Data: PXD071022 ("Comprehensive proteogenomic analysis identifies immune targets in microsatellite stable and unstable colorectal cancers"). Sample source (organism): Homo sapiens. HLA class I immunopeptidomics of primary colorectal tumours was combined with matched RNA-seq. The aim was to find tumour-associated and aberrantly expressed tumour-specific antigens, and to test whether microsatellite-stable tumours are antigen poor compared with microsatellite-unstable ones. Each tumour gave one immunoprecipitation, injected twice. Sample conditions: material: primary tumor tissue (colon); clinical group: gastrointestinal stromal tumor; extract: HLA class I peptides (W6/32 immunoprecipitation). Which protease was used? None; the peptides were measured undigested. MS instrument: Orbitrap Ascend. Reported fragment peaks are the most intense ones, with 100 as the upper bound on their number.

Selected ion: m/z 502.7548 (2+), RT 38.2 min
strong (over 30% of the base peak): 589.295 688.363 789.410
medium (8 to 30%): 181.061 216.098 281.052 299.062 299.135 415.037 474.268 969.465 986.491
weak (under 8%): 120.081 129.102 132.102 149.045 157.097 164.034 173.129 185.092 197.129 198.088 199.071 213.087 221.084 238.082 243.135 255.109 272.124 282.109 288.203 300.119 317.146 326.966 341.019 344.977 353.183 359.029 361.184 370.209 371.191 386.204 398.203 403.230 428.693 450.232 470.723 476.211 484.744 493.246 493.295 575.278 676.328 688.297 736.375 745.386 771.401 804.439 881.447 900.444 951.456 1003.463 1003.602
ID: SQTVDADRL
Reliability: 99%
Mods: none
Elemental formula: C40H69N13O17
Theoretical neutral mass: 1003.4934 Da
Precursor mass error: +1.6 ppm
Intensity explained: 63%
Bond coverage: 7 of 8
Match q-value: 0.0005
Protein's organism: Homo sapiens
Observed mass: 1003.495 Da
Peaks accounted for: y1 (132.102) | b2-H2O (198.088) | b2-NH3 (199.071) | b2 (216.098) | y2 (288.203) | b3-H2O (299.135) | b3-NH3 (300.119) | b3 (317.146) | y3-NH3 (386.204) | b4-H2O (398.203) | y3 (403.230) | b8-NH3++ (428.693) | y8-H2O++ (450.232) | y4 (474.268) | y5 (589.295) | y6 (688.363) | y7-H2O (771.401) | y7 (789.410) | y8-NH3 (900.444)